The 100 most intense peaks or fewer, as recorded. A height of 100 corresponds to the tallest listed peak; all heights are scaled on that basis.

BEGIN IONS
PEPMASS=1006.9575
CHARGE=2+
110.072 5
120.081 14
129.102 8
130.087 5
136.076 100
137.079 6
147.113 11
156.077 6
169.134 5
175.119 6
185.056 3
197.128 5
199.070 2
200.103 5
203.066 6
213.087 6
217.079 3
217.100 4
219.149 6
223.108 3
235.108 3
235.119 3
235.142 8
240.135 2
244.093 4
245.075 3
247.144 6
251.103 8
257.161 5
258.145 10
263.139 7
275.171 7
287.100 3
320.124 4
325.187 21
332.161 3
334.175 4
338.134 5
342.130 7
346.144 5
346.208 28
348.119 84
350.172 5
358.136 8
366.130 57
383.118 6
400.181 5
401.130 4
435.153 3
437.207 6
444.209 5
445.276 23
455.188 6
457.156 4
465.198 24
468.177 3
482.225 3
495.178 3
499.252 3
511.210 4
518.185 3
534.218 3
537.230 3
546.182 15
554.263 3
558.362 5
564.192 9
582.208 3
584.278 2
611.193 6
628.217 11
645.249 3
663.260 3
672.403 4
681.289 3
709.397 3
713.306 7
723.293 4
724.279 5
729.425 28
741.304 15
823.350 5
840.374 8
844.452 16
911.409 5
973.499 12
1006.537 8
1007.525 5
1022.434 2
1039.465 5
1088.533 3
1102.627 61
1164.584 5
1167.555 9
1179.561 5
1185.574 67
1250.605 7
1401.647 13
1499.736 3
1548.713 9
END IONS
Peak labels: 120.081: imm(F); 129.102: y1-H2O; 130.087: y1-NH3; 136.076: imm(Y); 137.079: imm(Y) iso1; 147.113: y1; 185.056: b2-H2O; 200.103: int AQ; 203.066: b2; 213.087: int PD; 219.149: int VF-CO; 223.108: int SY-CO; 235.108: int FS; 235.142: int YV-CO; 245.075: int DE; 247.144: int VF; 251.103: int SY; 257.161: y2-H2O; 258.145: y2-NH3; 263.139: int YV; 275.171: y2; 287.100: int N(deam)GN; 332.161: int SYV-H2O; 334.175: int VFS; 338.134: a3; 342.130: int EPD; 346.208: y3; 348.119: b3-H2O; 350.172: int SYV; 366.130: b3; 400.181: int N(deam)GNI; 445.276: y4; 457.156: int PDEN(deam); 465.198: b4; 558.362: y5; 628.217: int PDEN(deam)GN; 672.403: y6; 681.289: b6-H2O; 729.425: y7; 844.452: y8; 973.499: y9; 1167.555: y11-H2O; 1185.574: y11; 1401.647: y13; 1548.713: y14
Candidate: DSYVFSEPDEN(deam)GNIVAQK (prob. 0.99)
Molecular formula: C87H129N21O34
Precursor error: -0.3 ppm
Matched intensity: 66%
Backbone bonds with an ion: 14 of 17
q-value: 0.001
Neutral mass: 2011.900 Da
Stretches of unproven order: D1-S2, S6-E7, P8-D9

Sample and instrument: Species in the dataset: Spodoptera frugiperda and Trichoplusia ni. Recorded for this sample: strain: Sf21; material: cells; extract: tryptic peptides, high pH reversed-phase prefractionated; method: MaxQuant Andromeda peak list, HCD FTMS. Enzyme used for proteolysis: trypsin. Note that fragments of known charge are reported as if singly charged.